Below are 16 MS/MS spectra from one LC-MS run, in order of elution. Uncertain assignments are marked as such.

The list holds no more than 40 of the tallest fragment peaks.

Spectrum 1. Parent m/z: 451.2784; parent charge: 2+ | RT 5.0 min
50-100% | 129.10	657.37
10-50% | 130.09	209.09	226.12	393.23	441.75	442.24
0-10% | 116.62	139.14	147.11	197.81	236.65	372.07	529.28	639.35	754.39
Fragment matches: none made
First choice: unknown

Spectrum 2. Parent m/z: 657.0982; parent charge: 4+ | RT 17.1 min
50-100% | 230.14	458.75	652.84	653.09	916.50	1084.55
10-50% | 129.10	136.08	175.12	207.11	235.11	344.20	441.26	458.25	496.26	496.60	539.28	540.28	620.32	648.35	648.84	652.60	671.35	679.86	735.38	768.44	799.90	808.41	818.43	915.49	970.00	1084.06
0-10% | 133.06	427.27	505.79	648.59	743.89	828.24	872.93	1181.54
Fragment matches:
175.12  y_1
230.14  y_3^2+
344.20  y_5^2+
679.86  y_11^2+
743.89  y_12^2+
496.26  y_12^3+
808.41  y_13^2+
539.28  y_13^3+
872.93  y_14^2+
768.44  b_7
441.26  b_8^2+
505.79  b_9^2+
970.00  b_17^2+
1084.06  b_19^2+
1084.55  y_8-NH3
671.35  y_11-NH3^2+
735.38  y_12-NH3^2+
799.90  y_13-NH3^2+
652.60  parent-H2O^4+
652.84  parent-NH3^4+
496.60  y_12^3+ iso1
653.09  parent-NH3^4+ iso1
First choice: KARPVSELEEQGLSREEIDQRR
Probability: 90%
Runners-up: none close
Explained intensity: 60%

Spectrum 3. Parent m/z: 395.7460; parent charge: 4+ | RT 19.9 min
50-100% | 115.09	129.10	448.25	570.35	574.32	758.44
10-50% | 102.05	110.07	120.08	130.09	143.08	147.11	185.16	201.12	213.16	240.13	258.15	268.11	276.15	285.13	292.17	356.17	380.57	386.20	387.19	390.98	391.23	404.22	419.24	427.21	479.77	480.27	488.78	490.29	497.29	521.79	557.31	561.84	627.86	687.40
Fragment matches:
147.11  y_1
570.35  y_10^2+
380.57  y_10^3+
627.86  y_11^2+
213.16  b_2
129.10  y_1-H2O
130.09  y_1-NH3
258.15  y_2-NH3
561.84  y_10-NH3^2+
185.16  a_2
102.05  immonium E
First choice: IVLDPALRGKELQK
Probability: 85%
Runners-up: none close
Explained intensity: 31%
Probably mixed in: AAFHALGLQEK/3 at m/z 395.55, with b_2 143.08, y_2 276.15, y_3 404.22, b_4 427.21, y_5 574.32, y_6 687.40, y_7 758.44

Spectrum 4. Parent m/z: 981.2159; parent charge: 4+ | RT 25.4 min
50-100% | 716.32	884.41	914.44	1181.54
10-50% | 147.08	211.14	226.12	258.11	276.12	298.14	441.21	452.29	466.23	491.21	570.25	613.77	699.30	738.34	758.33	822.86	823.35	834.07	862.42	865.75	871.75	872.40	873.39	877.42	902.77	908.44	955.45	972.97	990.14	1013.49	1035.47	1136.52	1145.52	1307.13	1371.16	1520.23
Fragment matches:
147.08  y_1
276.12  y_2
491.21  y_4
716.32  y_6
884.41  y_8
955.45  y_9
1181.54  y_11
613.77  b_10^2+
758.33  b_13^2+
1145.52  b_20^2+
834.07  b_22^3+
1307.13  b_23^2+
871.75  b_23^3+
1371.16  b_24^2+
914.44  b_24^3+
1013.49  b_27^3+
258.11  y_2-H2O
699.30  y_6-NH3
1136.52  b_20-H2O^2+
211.14  int. PL
226.12  int. QP
298.14  int. PEA
441.21  int. PQSQ
452.29  int. PLLQ
466.23  int. PEAPA
570.25  int. PQSQE
First choice: EDRAPREEQDSMAEVKETSTPLLQPEAPAPQSQEQ
Probability: 90%
Runners-up: none close
Explained intensity: 73%

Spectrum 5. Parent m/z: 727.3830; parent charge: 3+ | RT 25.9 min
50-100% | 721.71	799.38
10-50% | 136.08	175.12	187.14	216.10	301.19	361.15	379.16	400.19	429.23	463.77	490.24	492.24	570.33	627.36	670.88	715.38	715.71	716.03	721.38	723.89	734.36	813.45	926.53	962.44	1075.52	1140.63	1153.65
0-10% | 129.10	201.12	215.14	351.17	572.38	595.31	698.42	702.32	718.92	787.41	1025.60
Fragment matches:
175.12  y_1
734.36  y_7
595.31  y_11^2+
787.41  y_14^2+
723.89  b_12^2+
715.38  b_12-NH3^2+
721.38  parent-H2O^3+
721.71  parent-NH3^3+
First choice: QHLLDLRDRALDNMSGVAR
Probability: 60%
Runners-up: none close
Probably mixed in: ISLDVLDKPATPGK/2 at m/z 727.42, with b_2 201.12, y_3 301.19, b_4 429.23, y_6 570.33, y_7 698.42, y_8 813.45, y_9 926.53, y_10 1025.60, y_11 1140.63, b_11 1153.65

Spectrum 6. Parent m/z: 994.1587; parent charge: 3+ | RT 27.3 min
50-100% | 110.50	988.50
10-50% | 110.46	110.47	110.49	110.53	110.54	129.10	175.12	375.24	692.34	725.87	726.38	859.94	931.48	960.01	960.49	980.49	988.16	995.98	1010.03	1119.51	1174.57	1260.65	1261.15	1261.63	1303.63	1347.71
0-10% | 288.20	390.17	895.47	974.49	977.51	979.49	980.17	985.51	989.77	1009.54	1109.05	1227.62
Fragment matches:
175.12  y_1
375.24  y_3
931.48  y_15^2+
1109.05  y_18^2+
1174.57  y_19^2+
1119.51  b_9
1303.63  b_21^2+
859.94  b_14-H2O^2+
988.16  parent-H2O^3+
First choice: IAYREMPEELRGKYQYYTQADLSR
Probability: 60%
Runners-up: none close

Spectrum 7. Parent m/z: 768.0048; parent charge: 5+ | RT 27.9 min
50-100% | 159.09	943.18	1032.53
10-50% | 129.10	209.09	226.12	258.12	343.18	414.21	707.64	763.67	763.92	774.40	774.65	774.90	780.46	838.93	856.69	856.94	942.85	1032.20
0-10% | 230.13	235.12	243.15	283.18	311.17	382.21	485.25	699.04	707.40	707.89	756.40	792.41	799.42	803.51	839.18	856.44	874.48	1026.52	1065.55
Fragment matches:
792.41  y_14^2+
856.44  y_15^2+
1032.20  y_27^3+
343.18  b_3
414.21  b_4
485.25  b_5
129.10  a_2
159.09  immonium W
1032.53  y_27^3+ iso1
First choice: GVWAAGTVPVEIRKNNTMTVQFVDEQGQPIKHSAK
Probability: 60%
Runners-up: none close

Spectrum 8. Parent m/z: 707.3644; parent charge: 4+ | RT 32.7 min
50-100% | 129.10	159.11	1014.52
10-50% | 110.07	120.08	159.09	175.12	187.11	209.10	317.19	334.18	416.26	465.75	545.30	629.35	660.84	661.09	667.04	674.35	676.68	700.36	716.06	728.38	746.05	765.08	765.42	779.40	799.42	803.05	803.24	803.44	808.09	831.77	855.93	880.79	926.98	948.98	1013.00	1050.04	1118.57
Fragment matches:
175.12  y_1
317.19  y_3
416.26  y_4
545.30  y_5
674.35  y_6
465.75  y_9^2+
1014.52  y_18^2+
676.68  y_18^3+
1050.04  y_19^2+
700.36  y_19^3+
1118.57  y_20^2+
746.05  y_20^3+
808.09  y_22^3+
831.77  y_23^3+
880.79  y_24^3+
660.84  y_24^4+
187.11  b_2
334.18  b_3
728.38  b_7
799.42  b_8
948.98  b_17^2+
1013.00  b_19^2+
159.11  a_2
209.10  int. HA
110.07  immonium H
120.08  immonium F
159.09  immonium W
661.09  y_24^4+ iso1
First choice: SVFASVHAPWMLRIDADAGKEEVAAR
Probability: 99%
Runners-up: none close
Explained intensity: 79%

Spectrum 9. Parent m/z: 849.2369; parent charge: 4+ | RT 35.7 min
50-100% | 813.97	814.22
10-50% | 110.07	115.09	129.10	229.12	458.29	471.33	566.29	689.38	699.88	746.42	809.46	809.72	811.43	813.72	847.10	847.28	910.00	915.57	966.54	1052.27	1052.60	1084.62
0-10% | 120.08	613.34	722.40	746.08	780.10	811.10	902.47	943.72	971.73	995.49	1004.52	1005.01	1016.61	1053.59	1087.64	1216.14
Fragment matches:
471.33  y_4
915.57  y_8
458.29  y_8^2+
1016.61  y_9
1087.64  y_10
1052.27  y_29^3+
1084.62  y_30^3+
813.72  y_30^4+
129.10  y_1-H2O
910.00  y_18-NH3^2+
966.54  y_19-NH3^2+
115.09  a_2
689.38  int. PAHRVQ
110.07  immonium H
120.08  immonium F
813.97  y_30^4+ iso1
814.22  y_30^4+ iso2
1052.60  y_29^3+ iso1
First choice: AAPPAHRVQLYLQLGGLHGLDVATPSLFPVKK
Probability: 60%
Runners-up: none close

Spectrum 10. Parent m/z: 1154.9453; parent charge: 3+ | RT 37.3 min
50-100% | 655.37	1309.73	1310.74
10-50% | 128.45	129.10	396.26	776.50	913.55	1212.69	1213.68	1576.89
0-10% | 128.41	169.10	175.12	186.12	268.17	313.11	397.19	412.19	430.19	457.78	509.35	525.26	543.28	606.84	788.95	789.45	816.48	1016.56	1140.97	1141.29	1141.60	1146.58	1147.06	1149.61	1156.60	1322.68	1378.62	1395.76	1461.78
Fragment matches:
913.55  y_8
1016.56  y_9
1212.69  y_11
606.84  y_11^2+
1309.73  y_12
655.37  y_12^2+
1576.89  y_15
788.95  y_15^2+
430.19  b_5
543.28  b_6
129.10  y_1-H2O
313.11  b_4-H2O
412.19  b_5-H2O
525.26  b_6-H2O
169.10  int. PA
186.12  int. GK
268.17  int. PLG
396.26  int. PLGK
397.19  int. PPVC
509.35  int. PLGKI
789.45  y_15^2+ iso1
1310.74  y_12 iso1
First choice: GDASVLMEQDGFQPLGKIPAVPPVCPPPKYIAK
Probability: 90%
Runners-up: none close
Explained intensity: 73%

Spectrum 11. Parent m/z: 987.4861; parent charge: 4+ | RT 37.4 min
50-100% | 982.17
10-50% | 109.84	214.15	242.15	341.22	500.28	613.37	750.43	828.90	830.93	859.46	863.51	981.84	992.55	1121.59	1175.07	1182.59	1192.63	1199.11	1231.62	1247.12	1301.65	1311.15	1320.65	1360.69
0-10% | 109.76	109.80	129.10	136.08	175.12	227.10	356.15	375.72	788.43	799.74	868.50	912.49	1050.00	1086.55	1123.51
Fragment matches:
788.43  y_8
859.46  y_9
912.49  y_18^2+
1199.11  y_23^2+
799.74  y_23^3+
1320.65  y_26^2+
1123.51  b_11
129.10  y_1-H2O
136.08  immonium Y
First choice: AMKASGEEVYGLAGGEPEMDTPENIKQAAIAALNNGATK
Probability: 60%
Runners-up: none close
Probably mixed in: QLVQEYGREPTPEEIAEEIHLPVER/3 at m/z 987.84, with y_1 175.12, b_2 242.15, b_3 341.22, y_4 500.28, y_5 613.37, y_6 750.43, y_7 863.51, y_8 992.55, y_9 1121.59, y_10 1192.63, b_11 1301.65

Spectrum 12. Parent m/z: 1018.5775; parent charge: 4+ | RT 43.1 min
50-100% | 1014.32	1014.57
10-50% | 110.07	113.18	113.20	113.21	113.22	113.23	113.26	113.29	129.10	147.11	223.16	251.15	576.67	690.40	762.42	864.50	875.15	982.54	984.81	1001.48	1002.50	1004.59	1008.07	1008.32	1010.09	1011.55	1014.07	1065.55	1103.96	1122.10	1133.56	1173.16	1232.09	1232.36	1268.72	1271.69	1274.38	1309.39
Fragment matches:
147.11  y_1
762.42  y_8
864.50  y_16^2+
576.67  y_16^3+
690.40  y_19^3+
1274.38  y_34^3+
251.15  b_2
1103.96  b_28^3+
129.10  y_1-H2O
223.16  a_2
1014.07  parent-H2O^4+
1014.32  parent-NH3^4+
110.07  immonium H
1014.57  parent-NH3^4+ iso1
First choice: HIQLTLSRPKLEQLTEDLLDRTRKPVLDCIAASGLK
Probability: 60%
Runners-up: none close

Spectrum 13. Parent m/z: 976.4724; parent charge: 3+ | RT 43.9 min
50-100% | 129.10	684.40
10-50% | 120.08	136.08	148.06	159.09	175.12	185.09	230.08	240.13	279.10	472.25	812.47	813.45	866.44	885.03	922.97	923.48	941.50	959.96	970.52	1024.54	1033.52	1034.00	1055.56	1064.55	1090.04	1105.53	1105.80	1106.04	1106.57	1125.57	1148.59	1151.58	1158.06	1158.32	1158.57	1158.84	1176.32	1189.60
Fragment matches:
175.12  y_1
1148.59  y_10
959.96  y_17^2+
1033.52  y_18^2+
1090.04  y_19^2+
1125.57  y_20^2+
1189.60  y_21^2+
120.08  immonium F
136.08  immonium Y
First choice: YAGEEQALFENLAETLGYHANKTAMR
Probability: 90%
Runners-up: none close
Explained intensity: 22%

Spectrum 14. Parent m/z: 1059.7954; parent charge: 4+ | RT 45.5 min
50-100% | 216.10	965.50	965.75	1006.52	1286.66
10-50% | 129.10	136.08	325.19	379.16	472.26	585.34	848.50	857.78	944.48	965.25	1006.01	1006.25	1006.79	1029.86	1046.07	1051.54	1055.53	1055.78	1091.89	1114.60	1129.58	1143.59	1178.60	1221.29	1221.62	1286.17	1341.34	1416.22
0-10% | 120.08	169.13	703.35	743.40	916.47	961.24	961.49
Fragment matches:
848.50  y_7
1046.07  y_18^2+
1114.60  y_19^2+
743.40  y_19^3+
1286.17  y_22^2+
857.78  y_22^3+
1416.22  y_24^2+
944.48  y_24^3+
1029.86  y_27^3+
1129.58  y_29^3+
1178.60  y_30^3+
1221.29  y_31^3+
1286.66  y_33^3+
216.10  b_2
379.16  b_3
703.35  b_6
1091.89  b_28^3+
1055.53  parent-NH3^4+
325.19  int. PVQ
472.26  int. PVQF
585.34  int. PVQFI
120.08  immonium F
136.08  immonium Y
1055.78  parent-NH3^4+ iso1
1221.62  y_31^3+ iso1
First choice: TNYPVQFIWAGKPYPMDHGAIEIFNRLNDLTAKYPR
Probability: 90%
Runners-up: none close
Explained intensity: 58%

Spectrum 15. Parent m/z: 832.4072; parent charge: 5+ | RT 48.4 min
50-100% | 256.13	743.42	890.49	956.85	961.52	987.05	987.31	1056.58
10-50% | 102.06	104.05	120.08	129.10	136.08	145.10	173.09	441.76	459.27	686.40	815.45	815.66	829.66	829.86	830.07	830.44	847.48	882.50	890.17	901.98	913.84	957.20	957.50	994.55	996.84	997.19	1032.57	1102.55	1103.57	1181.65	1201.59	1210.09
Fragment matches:
459.27  y_4
686.40  y_6
743.42  y_7
890.49  y_8
961.52  y_9
1032.57  y_10
173.09  b_2
1210.09  b_22^2+
256.13  b_3-H2O
1201.59  b_22-NH3^2+
145.10  a_2
102.06  immonium E
104.05  immonium M
120.08  immonium F
136.08  immonium Y
First choice: ATTMPLVFQSRDWTHGVYVGATMGSEMTAAAFGNIGQVR
Probability: 60%
Runners-up: none close

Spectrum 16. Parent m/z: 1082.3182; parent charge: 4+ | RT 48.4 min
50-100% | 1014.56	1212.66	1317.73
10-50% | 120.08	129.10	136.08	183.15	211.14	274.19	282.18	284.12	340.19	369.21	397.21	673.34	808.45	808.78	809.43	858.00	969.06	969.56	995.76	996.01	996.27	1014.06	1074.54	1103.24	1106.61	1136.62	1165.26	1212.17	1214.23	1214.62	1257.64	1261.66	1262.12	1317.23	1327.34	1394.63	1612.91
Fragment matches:
274.19  y_2
673.34  y_5
1014.06  y_18^2+
1212.17  y_22^2+
808.45  y_22^3+
1317.23  y_24^2+
1394.63  b_13-H2O
120.08  immonium F
136.08  immonium Y
1014.56  y_18^2+ iso1
1317.73  y_24^2+ iso1
First choice: IFGDMVGEEYALSPLAPIPDALPTDPAKVALGYKLFHDVR
Probability: 60%
Runners-up: none close

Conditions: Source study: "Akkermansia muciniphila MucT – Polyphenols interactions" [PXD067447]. organism=Akkermansia muciniphila ATCC BAA-835. The sample: strain: MucT (ATCC BAA-835); material: cells; medium: basal medium; treatment: vehicle control; time: 21 h. Digested with trypsin. Precursors were fragmented using HCD; instrument: Orbitrap Exploris 480.